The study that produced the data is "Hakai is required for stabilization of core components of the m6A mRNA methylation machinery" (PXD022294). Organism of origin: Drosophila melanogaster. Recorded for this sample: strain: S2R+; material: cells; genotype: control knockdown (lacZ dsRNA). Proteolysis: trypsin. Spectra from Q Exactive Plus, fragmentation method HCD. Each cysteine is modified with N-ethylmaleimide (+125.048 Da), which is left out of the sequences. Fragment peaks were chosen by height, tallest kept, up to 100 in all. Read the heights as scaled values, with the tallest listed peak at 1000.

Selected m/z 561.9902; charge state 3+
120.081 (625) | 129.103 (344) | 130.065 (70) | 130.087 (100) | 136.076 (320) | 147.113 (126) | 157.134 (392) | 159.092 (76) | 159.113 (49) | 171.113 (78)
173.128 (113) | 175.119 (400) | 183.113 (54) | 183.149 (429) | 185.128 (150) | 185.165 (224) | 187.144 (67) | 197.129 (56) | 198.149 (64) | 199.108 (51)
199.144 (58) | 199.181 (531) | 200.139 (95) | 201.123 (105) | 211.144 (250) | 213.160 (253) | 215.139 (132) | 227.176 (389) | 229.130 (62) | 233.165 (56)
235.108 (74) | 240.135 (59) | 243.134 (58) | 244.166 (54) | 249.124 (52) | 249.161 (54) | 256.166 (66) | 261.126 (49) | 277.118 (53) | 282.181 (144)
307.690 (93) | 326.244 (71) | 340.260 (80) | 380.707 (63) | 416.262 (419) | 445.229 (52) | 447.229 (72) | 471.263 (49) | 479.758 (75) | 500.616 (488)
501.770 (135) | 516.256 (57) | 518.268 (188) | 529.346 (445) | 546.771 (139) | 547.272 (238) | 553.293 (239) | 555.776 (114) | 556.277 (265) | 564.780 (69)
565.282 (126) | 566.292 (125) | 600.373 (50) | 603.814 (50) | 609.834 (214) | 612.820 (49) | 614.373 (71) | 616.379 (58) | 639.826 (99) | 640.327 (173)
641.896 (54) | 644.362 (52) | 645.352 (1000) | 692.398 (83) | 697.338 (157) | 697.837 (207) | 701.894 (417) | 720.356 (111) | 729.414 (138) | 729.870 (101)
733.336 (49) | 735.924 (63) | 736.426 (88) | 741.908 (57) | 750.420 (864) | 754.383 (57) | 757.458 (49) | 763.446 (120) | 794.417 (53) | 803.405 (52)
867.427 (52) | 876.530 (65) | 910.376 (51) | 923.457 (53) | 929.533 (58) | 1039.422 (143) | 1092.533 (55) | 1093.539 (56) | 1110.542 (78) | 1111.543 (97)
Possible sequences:
  AIPLAIFQSEPSVRR (prob. 0.99)
PTMs: none
Calculated mass: 1682.9468 Da
Share of listed intensity explained: 34%
Backbone bonds with an ion: 8 of 14
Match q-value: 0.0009
Observed mass: 1682.949 Da
Residues whose order the peaks leave open: A1-I2, Q8-E10, P11-R14
Fragment ions: 120.081 imm. F, 157.134 a2+, 175.119 y1+, 185.128 b2+, 282.181 b3+, 307.690 y5++, 479.758 y8++, 500.616 y13+++, 553.293 y9++, 609.834 y10++, 614.373 y5+, 645.352 y11++, 701.894 y12++, 741.908 y13-NH3++, 750.420 y13++